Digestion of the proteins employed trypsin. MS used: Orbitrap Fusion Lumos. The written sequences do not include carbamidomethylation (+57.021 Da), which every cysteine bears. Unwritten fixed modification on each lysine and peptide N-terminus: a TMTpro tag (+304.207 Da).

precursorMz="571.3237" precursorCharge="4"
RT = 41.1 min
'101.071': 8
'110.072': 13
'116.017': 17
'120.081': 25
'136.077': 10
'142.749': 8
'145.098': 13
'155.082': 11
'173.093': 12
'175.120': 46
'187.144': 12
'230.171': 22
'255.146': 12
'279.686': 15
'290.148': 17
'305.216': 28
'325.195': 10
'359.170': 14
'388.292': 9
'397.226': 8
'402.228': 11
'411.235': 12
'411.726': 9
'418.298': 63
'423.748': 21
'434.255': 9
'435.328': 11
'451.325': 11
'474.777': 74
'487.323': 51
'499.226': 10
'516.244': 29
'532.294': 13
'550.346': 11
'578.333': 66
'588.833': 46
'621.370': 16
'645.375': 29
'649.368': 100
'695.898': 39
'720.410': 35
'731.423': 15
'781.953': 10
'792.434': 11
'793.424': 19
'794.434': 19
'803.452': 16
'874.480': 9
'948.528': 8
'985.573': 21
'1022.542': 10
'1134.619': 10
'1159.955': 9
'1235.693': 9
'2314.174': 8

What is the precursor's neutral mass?
It is 2281.266 Da, since (m/z − 1.00728) × 4 gives that value.

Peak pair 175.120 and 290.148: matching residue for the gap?
A gap of 115.028 fits aspartate (D), residue mass 115.027.

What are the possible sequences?
LCAATATILDKPEDR - 99%

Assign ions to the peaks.
  175.120 y1
  290.148 y2
  516.244 y4
  474.777 y5^2
  532.294 y6^2
  588.833 y7^2
  645.375 y8^2
  695.898 y9^2
  731.423 y10^2
  781.953 y11^2
  418.298 b1
  578.333 b2
  649.368 b3
  720.410 b4
  803.452 b5-H2O
  874.480 b6-H2O
  621.370 a3
  145.098 AT-CO internal
  155.082 AT-H2O internal
  173.093 AT internal
  305.216 intact tag

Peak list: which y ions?
y1, y2, y4, y5, y6, y7, y8, y9, y10 and y11.

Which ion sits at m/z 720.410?
The identity of the m/z 720.410 peak is b4: the first 4 residues (LCAA), charge 1+.

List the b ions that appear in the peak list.
b1, b2, b3 and b4.

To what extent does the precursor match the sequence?
Error in ppm: +2.6 (calculated m/z 571.3222).